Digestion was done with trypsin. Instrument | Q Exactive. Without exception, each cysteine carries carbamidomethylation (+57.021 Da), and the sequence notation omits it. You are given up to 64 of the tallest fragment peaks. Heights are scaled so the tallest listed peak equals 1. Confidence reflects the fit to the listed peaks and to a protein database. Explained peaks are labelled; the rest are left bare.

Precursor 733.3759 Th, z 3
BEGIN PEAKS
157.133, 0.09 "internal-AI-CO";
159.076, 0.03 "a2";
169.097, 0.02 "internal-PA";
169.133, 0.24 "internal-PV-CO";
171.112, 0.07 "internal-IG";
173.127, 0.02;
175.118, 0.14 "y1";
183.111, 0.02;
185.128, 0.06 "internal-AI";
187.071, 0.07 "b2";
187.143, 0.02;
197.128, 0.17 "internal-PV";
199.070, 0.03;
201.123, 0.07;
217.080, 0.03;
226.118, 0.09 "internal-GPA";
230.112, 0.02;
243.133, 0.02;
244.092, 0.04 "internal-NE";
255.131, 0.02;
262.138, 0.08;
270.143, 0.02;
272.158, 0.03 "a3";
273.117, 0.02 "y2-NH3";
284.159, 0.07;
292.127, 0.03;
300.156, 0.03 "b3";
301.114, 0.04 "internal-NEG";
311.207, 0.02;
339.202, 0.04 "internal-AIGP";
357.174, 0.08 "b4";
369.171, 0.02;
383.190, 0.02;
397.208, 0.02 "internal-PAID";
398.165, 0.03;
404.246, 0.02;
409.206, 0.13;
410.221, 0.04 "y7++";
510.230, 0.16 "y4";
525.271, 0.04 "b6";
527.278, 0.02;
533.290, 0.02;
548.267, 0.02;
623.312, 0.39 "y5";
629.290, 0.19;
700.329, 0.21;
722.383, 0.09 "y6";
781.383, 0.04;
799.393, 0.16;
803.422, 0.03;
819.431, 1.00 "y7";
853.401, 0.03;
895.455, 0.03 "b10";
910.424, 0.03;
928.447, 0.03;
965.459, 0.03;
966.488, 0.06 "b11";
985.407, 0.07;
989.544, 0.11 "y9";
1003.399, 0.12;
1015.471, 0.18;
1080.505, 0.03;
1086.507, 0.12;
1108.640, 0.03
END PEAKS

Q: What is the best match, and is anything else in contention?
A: {"DAIGPAIDAAANEGIPVIGYDR": "firm, 99%"}

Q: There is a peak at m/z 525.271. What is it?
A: The signal at m/z 525.271 corresponds to b6, namely the first 6 residues (DAIGPA), charge 1+.

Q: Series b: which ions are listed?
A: b2, b3, b4, b6, b10 and b11.